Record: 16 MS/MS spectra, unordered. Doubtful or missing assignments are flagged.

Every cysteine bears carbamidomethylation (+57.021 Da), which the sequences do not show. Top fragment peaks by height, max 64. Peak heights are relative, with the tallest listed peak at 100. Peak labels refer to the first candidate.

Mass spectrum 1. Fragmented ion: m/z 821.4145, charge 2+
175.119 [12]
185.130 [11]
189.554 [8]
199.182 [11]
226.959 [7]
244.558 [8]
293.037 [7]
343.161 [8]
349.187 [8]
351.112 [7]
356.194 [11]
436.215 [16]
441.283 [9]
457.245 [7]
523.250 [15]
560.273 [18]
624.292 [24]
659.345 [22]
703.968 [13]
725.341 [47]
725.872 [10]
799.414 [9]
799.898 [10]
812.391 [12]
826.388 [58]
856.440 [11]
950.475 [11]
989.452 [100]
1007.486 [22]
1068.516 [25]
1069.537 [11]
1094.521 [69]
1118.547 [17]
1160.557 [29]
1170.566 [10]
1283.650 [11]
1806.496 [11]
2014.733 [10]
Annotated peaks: -
Sequence: none found

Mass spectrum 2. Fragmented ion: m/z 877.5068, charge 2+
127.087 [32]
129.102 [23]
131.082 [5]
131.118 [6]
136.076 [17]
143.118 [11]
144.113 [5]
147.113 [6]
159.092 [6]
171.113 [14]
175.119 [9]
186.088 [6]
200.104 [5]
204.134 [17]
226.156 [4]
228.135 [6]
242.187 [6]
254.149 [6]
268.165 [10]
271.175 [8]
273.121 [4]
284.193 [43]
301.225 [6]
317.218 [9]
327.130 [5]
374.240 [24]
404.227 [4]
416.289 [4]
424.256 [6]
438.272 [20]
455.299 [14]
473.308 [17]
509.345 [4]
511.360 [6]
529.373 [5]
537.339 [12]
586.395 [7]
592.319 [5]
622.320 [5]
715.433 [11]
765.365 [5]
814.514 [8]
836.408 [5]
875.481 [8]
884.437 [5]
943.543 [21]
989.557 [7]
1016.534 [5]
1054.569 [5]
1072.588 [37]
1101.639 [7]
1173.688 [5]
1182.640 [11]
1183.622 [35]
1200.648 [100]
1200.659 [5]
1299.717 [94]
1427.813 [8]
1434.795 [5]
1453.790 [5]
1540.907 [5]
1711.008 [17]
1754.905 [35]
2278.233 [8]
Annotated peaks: -
Sequence: unknown

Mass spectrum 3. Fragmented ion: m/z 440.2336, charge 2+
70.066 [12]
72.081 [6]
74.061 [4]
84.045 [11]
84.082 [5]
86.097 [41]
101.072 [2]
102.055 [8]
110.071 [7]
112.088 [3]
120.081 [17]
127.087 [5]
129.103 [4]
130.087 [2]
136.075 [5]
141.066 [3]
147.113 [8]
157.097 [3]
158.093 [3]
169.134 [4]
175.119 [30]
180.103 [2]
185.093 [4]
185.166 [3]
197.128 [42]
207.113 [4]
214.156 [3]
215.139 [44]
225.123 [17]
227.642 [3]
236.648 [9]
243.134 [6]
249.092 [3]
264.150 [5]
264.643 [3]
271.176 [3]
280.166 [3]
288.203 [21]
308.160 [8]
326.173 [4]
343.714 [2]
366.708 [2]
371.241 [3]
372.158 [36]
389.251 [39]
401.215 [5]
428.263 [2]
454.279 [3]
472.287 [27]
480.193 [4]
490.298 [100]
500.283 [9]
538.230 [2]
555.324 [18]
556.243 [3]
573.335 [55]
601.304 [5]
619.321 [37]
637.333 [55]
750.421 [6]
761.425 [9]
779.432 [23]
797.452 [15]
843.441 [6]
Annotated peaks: 490.298 y4 | 637.333 y5 | 573.335 y5-CH4SO | 215.139 a2 | 86.097 immonium L/I | 389.251 y3 | 619.321 y5-H2O | 372.158 b3-H2O | 175.119 y1 | 472.287 y4-H2O | 288.203 y2 | 225.123 b2-H2O | 84.045 immonium E-H2O | 236.648 y4-H2O 2+ | 102.055 a1 | 243.134 b2 | 750.421 y6 | 74.061 immonium T | 326.173 b3-CH4SO | 271.176 y2-NH3 | 158.093 y1-NH3 | 249.092 int(M(ox)T) | 112.088 immonium R-NH3 | 371.241 y3-H2O | 366.708 y6-H2O 2+
Sequence: ELM(ox)TTLR [confident, 98%]
Modified residues: oxidation on M3 | Formula: C36H66N10O13S | Monoisotopic mass: 878.4532 Da | Mass error: -0.6 ppm | Share of listed intensity explained: 68% | Order not shown by the fragments: none

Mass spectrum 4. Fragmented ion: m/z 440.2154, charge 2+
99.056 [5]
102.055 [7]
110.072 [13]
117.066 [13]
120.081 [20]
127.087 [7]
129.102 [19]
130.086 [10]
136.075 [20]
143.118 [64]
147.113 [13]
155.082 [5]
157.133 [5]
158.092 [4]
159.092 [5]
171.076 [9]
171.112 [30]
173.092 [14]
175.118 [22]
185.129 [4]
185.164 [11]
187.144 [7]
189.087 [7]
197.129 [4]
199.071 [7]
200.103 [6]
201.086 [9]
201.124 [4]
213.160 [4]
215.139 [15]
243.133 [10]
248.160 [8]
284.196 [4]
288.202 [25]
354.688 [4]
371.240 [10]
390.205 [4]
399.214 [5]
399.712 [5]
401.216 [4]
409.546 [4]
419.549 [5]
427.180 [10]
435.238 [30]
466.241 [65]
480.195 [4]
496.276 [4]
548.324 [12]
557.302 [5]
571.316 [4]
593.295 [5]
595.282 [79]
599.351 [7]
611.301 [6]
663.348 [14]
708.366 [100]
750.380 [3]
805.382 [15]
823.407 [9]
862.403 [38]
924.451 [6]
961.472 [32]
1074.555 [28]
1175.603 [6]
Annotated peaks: 435.238 y3 | 288.202 y2 | 175.118 y1 | 663.348 y5 | 548.324 y4 | 427.180 b4-H2O | 371.240 y3-CH4SO | 599.351 y5-CH4SO | 189.087 a2 | 102.055 a1 | 199.071 b2-H2O | 158.092 y1-NH3 | 750.380 y6
Sequence: ESDLM(ox)LR [confident, 98%]
Modified residues: oxidation on M5 | Formula: C35H62N10O14S | Monoisotopic mass: 878.4168 Da | Mass error: -0.6 ppm | Share of listed intensity explained: 17% | Order not shown by the fragments: none

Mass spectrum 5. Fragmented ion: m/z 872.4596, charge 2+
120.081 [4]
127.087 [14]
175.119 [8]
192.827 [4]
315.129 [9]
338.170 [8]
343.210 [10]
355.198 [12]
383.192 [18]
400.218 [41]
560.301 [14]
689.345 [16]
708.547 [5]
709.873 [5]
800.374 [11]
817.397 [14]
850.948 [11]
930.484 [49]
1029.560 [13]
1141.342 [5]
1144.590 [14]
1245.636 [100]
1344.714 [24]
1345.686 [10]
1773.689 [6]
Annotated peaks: 1245.636 y10 | 400.218 b4 | 1344.714 y11 | 383.192 b4-NH3 | 560.301 y4 | 175.119 y1
Sequence: QGLTVPAMMVRRNDR [tentative, 55%]

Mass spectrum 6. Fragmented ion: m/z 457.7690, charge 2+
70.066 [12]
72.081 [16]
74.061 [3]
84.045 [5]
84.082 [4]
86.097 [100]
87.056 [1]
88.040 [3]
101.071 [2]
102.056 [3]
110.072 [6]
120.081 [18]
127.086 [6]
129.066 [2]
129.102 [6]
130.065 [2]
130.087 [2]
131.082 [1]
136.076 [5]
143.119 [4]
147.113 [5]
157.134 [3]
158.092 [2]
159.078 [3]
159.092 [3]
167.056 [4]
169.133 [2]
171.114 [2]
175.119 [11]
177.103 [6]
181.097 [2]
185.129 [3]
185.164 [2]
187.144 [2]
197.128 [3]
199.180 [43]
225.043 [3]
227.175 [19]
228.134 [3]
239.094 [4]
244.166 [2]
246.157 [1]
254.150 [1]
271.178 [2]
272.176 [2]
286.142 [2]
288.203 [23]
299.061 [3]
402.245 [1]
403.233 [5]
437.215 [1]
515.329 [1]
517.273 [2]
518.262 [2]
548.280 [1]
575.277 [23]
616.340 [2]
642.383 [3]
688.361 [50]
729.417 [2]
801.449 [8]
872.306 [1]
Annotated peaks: 86.097 immonium L/I | 688.361 y6 | 199.180 a2 | 575.277 y5 | 288.203 y2 | 227.175 b2 | 175.119 y1 | 801.449 y7 | 403.233 y3 | 143.119 int(LG-CO) | 88.040 immonium D | 171.114 int(LG) | 271.178 y2-NH3 | 518.262 y4 | 286.142 int(LGD) | 158.092 y1-NH3
Sequence: LLLGDDLR [confident, 99%]
Modified residues: none | Formula: C40H71N11O13 | Monoisotopic mass: 913.5233 Da | Mass error: +0.2 ppm | Share of listed intensity explained: 65% | Order not shown by the fragments: none

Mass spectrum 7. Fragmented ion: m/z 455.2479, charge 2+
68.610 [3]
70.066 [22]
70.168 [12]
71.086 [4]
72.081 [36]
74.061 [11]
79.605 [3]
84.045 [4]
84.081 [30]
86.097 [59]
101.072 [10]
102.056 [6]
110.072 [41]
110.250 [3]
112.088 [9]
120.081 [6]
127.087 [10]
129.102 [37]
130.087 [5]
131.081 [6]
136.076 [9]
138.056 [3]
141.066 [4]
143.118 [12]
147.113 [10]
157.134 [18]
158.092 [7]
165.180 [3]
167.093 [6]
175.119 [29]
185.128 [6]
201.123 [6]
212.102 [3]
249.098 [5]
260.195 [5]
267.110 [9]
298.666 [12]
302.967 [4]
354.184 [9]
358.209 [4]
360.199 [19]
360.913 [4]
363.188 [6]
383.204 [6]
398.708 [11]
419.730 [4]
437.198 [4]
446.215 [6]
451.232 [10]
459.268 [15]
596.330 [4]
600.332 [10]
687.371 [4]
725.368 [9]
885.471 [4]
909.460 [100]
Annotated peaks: 86.097 immonium L/I | 110.072 immonium H | 72.081 immonium V | 175.119 y1 | 360.199 y4 | 157.134 a2 | 459.268 y5 | 298.666 y6 2+ | 451.232 b4 | 354.184 y7-H2O 2+ | 267.110 int(EH) | 112.088 immonium R-NH3 | 725.368 y7 | 158.092 y1-NH3 | 363.188 y7 2+ | 102.056 immonium E | 185.128 b2 | 249.098 int(EH-H2O) | 419.730 y8 2+ | 596.330 y6 | 84.045 immonium E-H2O
Sequence: ALEHVGAGR [fairly confident, 90%]
Modified residues: none | Formula: C38H64N14O12 | Monoisotopic mass: 908.4828 Da | Mass error: -1.7 ppm | Share of listed intensity explained: 45% | Order not shown by the fragments: G6-G8

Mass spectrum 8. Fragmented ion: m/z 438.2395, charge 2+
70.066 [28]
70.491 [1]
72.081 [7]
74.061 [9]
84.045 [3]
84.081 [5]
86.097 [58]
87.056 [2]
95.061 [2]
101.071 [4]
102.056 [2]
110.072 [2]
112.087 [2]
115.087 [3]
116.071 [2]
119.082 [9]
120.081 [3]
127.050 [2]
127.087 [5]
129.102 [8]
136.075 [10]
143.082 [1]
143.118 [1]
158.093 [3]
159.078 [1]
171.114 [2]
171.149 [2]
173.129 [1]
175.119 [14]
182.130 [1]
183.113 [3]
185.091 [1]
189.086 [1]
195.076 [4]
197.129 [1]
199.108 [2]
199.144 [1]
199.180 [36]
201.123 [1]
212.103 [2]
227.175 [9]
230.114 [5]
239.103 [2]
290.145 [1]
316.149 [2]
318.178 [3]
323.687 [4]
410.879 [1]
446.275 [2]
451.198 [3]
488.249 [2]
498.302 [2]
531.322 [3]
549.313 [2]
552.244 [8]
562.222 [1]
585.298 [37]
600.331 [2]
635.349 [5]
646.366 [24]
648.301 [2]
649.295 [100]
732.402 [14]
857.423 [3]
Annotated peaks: -
Sequence: none found

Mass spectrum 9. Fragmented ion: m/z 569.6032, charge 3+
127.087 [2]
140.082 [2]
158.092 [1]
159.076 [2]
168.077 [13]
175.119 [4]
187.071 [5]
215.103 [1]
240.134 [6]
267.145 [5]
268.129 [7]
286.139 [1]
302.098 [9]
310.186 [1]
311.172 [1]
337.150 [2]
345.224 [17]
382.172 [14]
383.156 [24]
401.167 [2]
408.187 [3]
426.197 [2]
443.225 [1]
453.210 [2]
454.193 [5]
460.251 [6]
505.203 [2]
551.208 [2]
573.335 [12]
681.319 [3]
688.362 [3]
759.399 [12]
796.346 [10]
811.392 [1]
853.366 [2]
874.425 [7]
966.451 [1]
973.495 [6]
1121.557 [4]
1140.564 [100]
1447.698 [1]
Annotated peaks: -
Sequence: not identified

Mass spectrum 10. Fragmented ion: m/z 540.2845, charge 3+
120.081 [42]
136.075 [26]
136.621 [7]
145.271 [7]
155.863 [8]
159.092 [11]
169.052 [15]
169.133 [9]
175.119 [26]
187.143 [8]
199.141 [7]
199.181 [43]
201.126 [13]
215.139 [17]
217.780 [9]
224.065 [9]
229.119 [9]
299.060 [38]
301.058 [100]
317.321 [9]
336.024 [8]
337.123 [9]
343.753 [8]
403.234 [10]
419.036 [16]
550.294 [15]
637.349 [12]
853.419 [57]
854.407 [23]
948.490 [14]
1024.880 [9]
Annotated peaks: -
Sequence: unknown

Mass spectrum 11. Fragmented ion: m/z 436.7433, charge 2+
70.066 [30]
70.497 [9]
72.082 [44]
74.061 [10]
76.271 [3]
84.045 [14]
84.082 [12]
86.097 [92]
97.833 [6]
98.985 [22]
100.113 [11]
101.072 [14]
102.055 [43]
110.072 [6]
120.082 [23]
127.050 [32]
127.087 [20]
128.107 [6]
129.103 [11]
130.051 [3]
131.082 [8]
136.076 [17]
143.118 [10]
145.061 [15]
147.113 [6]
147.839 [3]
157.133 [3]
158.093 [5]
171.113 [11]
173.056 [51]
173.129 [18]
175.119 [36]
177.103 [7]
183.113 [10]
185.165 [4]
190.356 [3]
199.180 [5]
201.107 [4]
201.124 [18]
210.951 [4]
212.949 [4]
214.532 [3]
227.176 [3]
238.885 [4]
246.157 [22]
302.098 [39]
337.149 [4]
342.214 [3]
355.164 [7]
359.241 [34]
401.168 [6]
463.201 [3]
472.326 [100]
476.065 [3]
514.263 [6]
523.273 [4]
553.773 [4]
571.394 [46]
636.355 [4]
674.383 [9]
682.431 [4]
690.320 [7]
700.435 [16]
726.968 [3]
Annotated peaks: 472.326 y4 | 86.097 immonium L/I | 173.056 b2 | 571.394 y5 | 72.082 immonium V | 102.055 immonium E | 302.098 b3 | 175.119 y1 | 359.241 y3 | 246.157 y2 | 700.435 y6 | 145.061 a2 | 84.045 immonium E-H2O | 401.168 b4 | 158.093 y1-NH3 | 199.180 int(LL-CO) | 682.431 y6-H2O | 342.214 y3-NH3 | 227.176 int(LL)
Sequence: GDEVLLAR [fairly confident, 90%]
Modified residues: none | Formula: C37H65N11O13 | Monoisotopic mass: 871.4763 Da | Mass error: -4.9 ppm | Share of listed intensity explained: 59% | Order not shown by the fragments: G1-D2

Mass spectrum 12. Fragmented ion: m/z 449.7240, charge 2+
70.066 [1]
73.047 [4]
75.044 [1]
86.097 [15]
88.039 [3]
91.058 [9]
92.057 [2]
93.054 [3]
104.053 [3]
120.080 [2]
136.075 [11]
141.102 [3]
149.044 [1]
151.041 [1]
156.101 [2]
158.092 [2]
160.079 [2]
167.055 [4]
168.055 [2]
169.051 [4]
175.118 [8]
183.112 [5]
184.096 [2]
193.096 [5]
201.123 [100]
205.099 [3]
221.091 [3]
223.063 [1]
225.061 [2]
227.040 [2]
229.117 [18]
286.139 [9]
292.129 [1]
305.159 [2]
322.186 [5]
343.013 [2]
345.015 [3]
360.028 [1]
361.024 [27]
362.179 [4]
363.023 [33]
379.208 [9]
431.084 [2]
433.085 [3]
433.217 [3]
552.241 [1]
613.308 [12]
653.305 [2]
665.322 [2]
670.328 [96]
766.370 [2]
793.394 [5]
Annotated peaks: 201.123 a2 | 670.328 y6 | 229.117 b2 | 86.097 immonium L/I | 613.308 y5 | 136.075 immonium Y | 379.208 y3 | 286.139 b3 | 175.118 y1 | 322.186 y2 | 193.096 int(GY-CO) | 362.179 y3-NH3 | 433.217 y4-NH3 | 88.039 a1 | 221.091 int(GY) | 158.092 y1-NH3 | 120.080 immonium F | 305.159 y2-NH3 | 653.305 y6-NH3 | 292.129 int(GYA)
Sequence: DLGYAGFR [leaning, 80%]

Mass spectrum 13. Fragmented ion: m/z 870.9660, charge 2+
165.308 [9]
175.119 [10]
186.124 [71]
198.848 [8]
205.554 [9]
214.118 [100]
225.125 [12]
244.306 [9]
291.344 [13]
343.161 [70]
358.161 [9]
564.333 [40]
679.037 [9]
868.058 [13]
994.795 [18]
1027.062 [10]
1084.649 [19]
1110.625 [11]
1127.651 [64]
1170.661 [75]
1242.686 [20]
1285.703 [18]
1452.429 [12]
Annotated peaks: -
Sequence: not identified

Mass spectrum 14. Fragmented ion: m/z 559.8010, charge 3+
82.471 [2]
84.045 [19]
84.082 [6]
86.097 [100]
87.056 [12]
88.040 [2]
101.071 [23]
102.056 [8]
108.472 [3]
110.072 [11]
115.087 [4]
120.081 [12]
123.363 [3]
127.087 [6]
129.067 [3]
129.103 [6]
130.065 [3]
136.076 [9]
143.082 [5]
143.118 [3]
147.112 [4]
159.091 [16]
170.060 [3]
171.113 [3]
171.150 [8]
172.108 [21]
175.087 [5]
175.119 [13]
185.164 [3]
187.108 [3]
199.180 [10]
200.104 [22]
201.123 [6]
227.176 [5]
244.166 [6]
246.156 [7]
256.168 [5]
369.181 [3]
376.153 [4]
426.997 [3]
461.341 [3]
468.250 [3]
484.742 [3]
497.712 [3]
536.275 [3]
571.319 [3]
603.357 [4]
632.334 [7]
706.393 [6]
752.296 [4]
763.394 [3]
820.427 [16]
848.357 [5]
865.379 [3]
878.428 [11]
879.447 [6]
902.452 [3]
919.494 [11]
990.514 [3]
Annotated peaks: -
Sequence: no reliable match

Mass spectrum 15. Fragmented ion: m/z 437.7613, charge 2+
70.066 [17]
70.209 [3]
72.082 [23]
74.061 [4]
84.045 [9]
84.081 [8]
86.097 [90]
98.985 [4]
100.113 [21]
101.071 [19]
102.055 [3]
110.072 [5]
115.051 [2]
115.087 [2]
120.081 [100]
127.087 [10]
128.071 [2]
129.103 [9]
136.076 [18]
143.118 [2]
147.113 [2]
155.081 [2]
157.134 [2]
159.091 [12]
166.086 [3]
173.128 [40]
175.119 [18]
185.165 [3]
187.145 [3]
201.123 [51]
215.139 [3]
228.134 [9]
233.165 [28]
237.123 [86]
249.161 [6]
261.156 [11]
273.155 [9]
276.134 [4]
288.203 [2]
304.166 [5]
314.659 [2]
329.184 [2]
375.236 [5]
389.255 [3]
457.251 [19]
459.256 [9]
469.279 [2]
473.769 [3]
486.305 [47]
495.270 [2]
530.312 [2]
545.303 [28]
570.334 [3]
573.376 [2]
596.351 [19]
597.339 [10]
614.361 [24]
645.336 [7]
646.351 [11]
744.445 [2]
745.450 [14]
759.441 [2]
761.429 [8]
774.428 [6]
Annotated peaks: 120.081 immonium F | 86.097 immonium L/I | 486.305 y4 | 233.165 a2 | 614.361 y5 | 101.071 immonium Q | 596.351 y5-H2O | 175.119 y1 | 70.066 immonium P | 261.156 b2 | 597.339 y5-NH3 | 84.045 immonium Q-NH3 | 761.429 y6 | 74.061 immonium T | 276.134 int(FQ) | 215.139 int(TI) | 187.145 int(TI-CO) | 389.255 y3 | 469.279 y4-NH3 | 288.203 y2
Sequence: LFQPTIR [fairly confident, 95%]
Modified residues: none | Formula: C41H67N11O10 | Monoisotopic mass: 873.5072 Da | Mass error: +0.9 ppm | Share of listed intensity explained: 48% | Order not shown by the fragments: none

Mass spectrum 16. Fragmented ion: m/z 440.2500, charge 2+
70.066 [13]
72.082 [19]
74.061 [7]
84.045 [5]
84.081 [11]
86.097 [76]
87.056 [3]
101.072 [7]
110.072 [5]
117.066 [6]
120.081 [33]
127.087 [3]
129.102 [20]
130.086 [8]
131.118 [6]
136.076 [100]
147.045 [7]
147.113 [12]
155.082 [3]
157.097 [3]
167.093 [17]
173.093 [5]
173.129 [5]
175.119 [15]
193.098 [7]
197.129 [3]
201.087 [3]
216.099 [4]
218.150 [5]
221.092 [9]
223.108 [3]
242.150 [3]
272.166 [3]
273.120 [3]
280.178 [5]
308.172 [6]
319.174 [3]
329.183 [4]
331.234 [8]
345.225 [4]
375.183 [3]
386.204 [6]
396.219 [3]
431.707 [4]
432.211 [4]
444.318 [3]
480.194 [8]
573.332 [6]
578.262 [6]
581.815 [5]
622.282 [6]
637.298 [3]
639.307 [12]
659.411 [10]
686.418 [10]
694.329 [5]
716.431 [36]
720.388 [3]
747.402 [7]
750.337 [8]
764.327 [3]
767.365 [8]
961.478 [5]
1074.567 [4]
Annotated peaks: 136.076 immonium Y | 86.097 immonium L/I | 716.431 y7 | 129.102 y1-H2O | 147.113 y1 | 84.081 immonium K-NH3 | 659.411 y6 | 221.092 b2 | 331.234 y3 | 130.086 y1-NH3 | 101.072 immonium Q | 193.098 a2 | 386.204 int(GSQI) | 218.150 y2 | 84.045 immonium Q-NH3 | 329.183 int(SQI) | 216.099 int(SQ) | 444.318 y4 | 242.150 int(QI) | 273.120 int(GSQ)
Sequence: YGSQILAK [fairly confident, 90%]
Modified residues: none | Formula: C40H66N10O12 | Monoisotopic mass: 878.4862 Da | Mass error: -0.8 ppm | Share of listed intensity explained: 54% | Order not shown by the fragments: S3-Q4

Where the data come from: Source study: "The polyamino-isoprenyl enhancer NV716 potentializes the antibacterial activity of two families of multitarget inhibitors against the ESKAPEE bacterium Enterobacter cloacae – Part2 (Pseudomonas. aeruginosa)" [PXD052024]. Taxon: Pseudomonas aeruginosa BWHPSA046. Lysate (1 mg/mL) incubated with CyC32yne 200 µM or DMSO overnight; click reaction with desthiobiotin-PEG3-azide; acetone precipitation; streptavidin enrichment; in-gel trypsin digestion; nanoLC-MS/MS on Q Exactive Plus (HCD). Peptides were produced with trypsin as the protease. Acquisition was done on Q Exactive Plus. The peak lists were processed by MaxQuant, which moves fragments of known charge to their 1+ m/z.